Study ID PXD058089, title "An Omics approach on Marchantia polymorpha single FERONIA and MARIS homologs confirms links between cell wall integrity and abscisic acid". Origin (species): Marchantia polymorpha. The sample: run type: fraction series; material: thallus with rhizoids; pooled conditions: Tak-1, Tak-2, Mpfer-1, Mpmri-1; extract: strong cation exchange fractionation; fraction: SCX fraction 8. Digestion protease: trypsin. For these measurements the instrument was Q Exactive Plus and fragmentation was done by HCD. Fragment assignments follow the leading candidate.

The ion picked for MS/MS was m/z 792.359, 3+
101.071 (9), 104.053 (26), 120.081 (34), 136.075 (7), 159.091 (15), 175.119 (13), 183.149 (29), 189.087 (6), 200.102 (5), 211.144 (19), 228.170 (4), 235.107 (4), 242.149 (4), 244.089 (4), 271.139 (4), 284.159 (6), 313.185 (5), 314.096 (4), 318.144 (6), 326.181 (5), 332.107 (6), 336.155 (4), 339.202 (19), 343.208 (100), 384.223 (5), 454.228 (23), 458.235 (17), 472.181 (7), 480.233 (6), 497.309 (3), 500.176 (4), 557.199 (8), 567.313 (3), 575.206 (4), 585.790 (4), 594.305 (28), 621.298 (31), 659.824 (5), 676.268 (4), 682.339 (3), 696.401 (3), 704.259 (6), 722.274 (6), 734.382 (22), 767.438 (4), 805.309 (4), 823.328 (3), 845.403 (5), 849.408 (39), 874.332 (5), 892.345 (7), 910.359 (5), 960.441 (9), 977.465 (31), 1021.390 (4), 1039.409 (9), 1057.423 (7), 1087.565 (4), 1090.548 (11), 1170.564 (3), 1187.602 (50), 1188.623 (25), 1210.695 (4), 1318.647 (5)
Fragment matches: Q immonium 101.071 | M immonium 104.053 | F immonium 120.081 | Y immonium 136.075 | W immonium 159.091 | y1+ 175.119 | internal PL-CO 183.149 | a2+ 189.087 | internal PL 211.144 | internal SF 235.107 | internal LQ 242.149 | b3-H2O+ 314.096 | internal FTS-H2O 318.144 | y3-NH3+ 326.181 | b3+ 332.107 | internal FTS 336.155 | internal PLQ 339.202 | y3+ 343.208 | internal PLQD 454.228 | y4+ 458.235 | y8-H2O++ 480.233 | b4-H2O+ 500.176 | b5-H2O+ 557.199 | internal PLQDL 567.313 | b5+ 575.206 | y10-NH3++ 585.790 | y10++ 594.305 | y5+ 621.298 | y11++ 659.824 | b6-H2O+ 704.259 | b6+ 722.274 | y6+ 734.382 | b7-H2O+ 805.309 | b7+ 823.328 | y7+ 849.408 | b8-H2O+ 892.345 | b8+ 910.359 | y8-NH3+ 960.441 | y8+ 977.465 | b9-H2O+ 1039.409 | b9+ 1057.423 | y9+ 1090.548 | y10+ 1187.602 | y11+ 1318.647
Peptide matches:
1) ESDWGFTSFMPLQDLYDPAR	very high, 99%
Molecular formula: C108H151N25O34S
Share of listed intensity explained: 86%
Bonds covered: 15 of 19
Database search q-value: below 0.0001